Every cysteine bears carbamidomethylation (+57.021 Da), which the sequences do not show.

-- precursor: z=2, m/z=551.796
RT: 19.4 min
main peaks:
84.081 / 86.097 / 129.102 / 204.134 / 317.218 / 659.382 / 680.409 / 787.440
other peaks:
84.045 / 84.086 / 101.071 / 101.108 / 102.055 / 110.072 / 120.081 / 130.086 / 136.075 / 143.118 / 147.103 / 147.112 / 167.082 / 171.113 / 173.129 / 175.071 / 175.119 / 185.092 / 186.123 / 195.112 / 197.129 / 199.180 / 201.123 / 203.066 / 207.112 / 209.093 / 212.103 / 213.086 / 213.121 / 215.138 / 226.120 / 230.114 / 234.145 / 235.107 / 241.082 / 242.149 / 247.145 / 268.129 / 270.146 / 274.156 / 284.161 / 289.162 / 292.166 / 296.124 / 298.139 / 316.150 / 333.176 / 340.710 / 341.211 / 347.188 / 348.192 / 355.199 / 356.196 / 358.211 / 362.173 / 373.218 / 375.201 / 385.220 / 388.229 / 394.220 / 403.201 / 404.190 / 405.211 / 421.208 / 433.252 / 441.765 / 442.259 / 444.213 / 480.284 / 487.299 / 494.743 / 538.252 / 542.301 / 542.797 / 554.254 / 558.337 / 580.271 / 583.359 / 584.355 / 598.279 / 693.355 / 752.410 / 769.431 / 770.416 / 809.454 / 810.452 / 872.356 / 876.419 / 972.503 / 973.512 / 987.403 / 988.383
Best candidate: DSIQTAVVNR
Certainty: high, 99%
Formula: C45H79N15O17
Calculated monoisotopic mass: 1101.5778 Da
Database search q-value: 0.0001
Protein: Vinculin (NEZAVI_LOCUS1049, A0A9P0GZY2)
Location: 477-486
Taxon: Nezara viridula
Precursor neutral mass: 1101.577 Da
Residues the ladder does not order: D1-S2
Annotated peaks: 86.10 [imm. L/I]; 659.38 [y6]; 787.44 [y7]; 298.14 [b3-H2O]; 558.34 [y5]; 487.30 [y4]; 388.23 [y3]; 175.12 [y1]; 385.22 [y7-H2O^2]; 101.07 [imm. Q]; 203.07 [b2]; 770.42 [y7-NH3]; 242.15 [internal-IQ]; 84.05 [imm. Q-NH3]; 769.43 [y7-H2O]; 289.16 [y2]; 212.10 [internal-QT-H2O]; 316.15 [b3]; 201.12 [internal-SI]; 171.11 [internal-AV]; 143.12 [internal-AV-CO]; 175.07 [a2]; 173.13 [internal-SI-CO]; 441.77 [y8-H2O^2]; 230.11 [internal-QT]; 394.22 [y7^2]; 442.26 [y8-NH3^2]; 598.28 [b6-H2O]; 444.21 [b4]

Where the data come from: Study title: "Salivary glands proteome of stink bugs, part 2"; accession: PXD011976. This one is from Nezara viridula. Sample details: material: salivary glands; sex and stage: mature female; extract: soluble protein extract, trypsin digest. The protein sample was treated with trypsin for digestion. Instrument of acquisition: Q Exactive Plus.